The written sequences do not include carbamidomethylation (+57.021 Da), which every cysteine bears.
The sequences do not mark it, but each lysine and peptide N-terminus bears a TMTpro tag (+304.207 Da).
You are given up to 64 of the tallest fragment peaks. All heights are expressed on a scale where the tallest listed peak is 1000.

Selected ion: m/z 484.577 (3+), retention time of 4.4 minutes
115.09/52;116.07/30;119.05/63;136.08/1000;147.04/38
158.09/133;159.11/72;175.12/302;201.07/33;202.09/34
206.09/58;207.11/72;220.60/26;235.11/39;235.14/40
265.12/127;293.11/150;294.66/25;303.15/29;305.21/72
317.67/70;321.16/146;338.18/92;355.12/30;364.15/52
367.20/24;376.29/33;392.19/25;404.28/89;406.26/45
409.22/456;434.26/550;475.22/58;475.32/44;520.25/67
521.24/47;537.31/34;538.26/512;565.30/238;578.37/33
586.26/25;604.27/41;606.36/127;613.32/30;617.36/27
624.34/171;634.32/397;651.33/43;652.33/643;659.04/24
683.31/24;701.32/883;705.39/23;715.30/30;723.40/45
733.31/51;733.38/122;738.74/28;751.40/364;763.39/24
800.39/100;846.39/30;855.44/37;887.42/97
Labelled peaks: 175.12 is y1, 338.18 is y2, 409.22 is y3, 538.26 is y4, 701.32 is y5, 800.39 is y6, 887.42 is y7, 434.26 is b1, 565.30 is b2, 652.33 is b3, 751.40 is b4, 158.09 is y1-NH3, 321.16 is y2-NH3, 392.19 is y3-NH3, 520.25 is y4-H2O, 521.24 is y4-NH3, 683.31 is y5-H2O, 634.32 is b3-H2O, 733.38 is b4-H2O, 406.26 is a1, 537.31 is a2, 624.34 is a3, 723.40 is a4, 207.11 is int(AY-CO), 235.11 is int(AY), 265.12 is int(YE-CO), 293.11 is int(YE), 364.15 is int(YEA), 136.08 is imm(Y), 305.21 is whole tag
Candidates, best first:
1. EMSVYEAYR, probability 99%
Elemental formula: C58[13C]7H99N13[15N]2O20S
Matched intensity: 83%
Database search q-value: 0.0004
Taxon: Homo sapiens
Precursor neutral mass: 1450.709 Da

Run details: This one is from Homo sapiens. The sample was digested using trypsin. Note that the data were acquired on Orbitrap Astral with HCD fragmentation.